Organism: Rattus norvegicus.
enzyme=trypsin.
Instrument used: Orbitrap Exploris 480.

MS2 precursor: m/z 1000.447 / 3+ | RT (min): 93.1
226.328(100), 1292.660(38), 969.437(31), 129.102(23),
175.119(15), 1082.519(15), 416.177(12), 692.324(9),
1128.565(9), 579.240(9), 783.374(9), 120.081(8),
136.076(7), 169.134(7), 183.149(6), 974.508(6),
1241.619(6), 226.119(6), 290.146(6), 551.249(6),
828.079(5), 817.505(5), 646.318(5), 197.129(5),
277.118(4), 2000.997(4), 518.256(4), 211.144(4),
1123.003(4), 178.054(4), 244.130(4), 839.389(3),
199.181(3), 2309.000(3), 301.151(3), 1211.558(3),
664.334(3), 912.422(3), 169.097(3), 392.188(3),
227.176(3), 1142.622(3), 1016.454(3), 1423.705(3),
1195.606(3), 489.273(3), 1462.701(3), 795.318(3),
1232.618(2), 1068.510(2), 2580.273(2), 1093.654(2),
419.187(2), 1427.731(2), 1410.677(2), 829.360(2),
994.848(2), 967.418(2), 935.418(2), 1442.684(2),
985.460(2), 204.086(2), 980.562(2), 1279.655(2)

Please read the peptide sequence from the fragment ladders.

For precursor m/z 1000.447 and charge 3+: neutral mass 2998.319 Da.

y ladder, read from the C-terminal end, beginning with water plus a proton (19.018):
y1 175.119: +156.101 = R
y2 290.146: +115.027 = D
y3 419.187: +129.041 = E
y4 518.256: +99.069 = V
y5 646.318: +128.062 = Q
y6 783.374: +137.056 = H
y7 912.422: +129.048 = E
y8 969.437: +57.015 = G
y9 1082.519: +113.082 = L/I
y10 1195.606: +113.087 = L/I
y11 1292.660: +97.054 = P
y12 1423.705: +131.045 = M
What is left from the last y ion to MH+: 1575.62 = unidentified residues

b ladder as read from the N-terminus, with a proton (1.007) as the base:
b 301.151: +300.144 = unidentified residues
b 416.177: +115.026 = D
b 579.240: +163.063 = Y
b 692.324: +113.084 = L/I
b 839.389: +147.065 = F

Between the cleavages of b 839.389 and y 1423.705, by the precursor mass: 737.24 = unidentified residues

Result: <gap 300.144>DYLF<gap 737.24>MPLLGEHQVEDR, incomplete where a mass is shown. Leu and Ile weigh the same, so both are written L.

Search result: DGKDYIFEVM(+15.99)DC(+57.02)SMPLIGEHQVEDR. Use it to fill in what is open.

The gap of 300.144 is DGK, calculated 300.143.
The gap of 737.24 is EVM(+15.99)DC(+57.02)S, calculated 737.236.
Whole peptide: calculated 2998.315 Da, measured 2998.319.

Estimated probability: 95%
Assignments: y1 (175.119), y2 (290.146), y3 (419.187), y4 (518.256), y5 (646.318), y6 (783.374), y6^2 (392.188), y7 (912.422), y8 (969.437), y9 (1082.519), y10 (1195.606), y11 (1292.660), y12 (1423.705), y17^2 (1016.454), b3 (301.151), b4 (416.177), b5 (579.240), b6 (692.324), b7 (839.389), a5 (551.249), a6 (664.334), int(PL-CO) (183.149), int(LI-CO) (199.181), int(PL) (211.144), int(LI) (227.176), int(KD) (244.130), int(FE) (277.118), int(IFEV) (489.273), F immonium (120.081), Y immonium (136.076)